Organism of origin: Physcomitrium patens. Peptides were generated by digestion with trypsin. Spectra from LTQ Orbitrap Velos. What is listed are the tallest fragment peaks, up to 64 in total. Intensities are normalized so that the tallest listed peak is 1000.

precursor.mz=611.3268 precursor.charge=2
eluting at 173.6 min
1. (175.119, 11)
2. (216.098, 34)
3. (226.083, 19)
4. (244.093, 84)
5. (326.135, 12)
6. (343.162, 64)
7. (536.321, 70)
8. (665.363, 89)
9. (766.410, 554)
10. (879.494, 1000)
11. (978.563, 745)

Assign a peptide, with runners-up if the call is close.
* NEVLTEYVVR [0.99]

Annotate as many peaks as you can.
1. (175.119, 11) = y1
2. (216.098, 34) = a2
3. (226.083, 19) = b2-H2O
4. (244.093, 84) = b2
5. (326.135, 12) = b3-NH3
6. (343.162, 64) = b3
7. (536.321, 70) = y4
8. (665.363, 89) = y5
9. (766.410, 554) = y6
10. (879.494, 1000) = y7
11. (978.563, 745) = y8

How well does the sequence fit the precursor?
The computed m/z is 611.3273; the error is therefore -0.9 ppm.

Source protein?
Methyltransferase type 11 domain-containing protein (LOC112280289, A0A2K1KUZ1), residues 193 to 202.

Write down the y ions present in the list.
y1, y4, y5, y6, y7 and y8.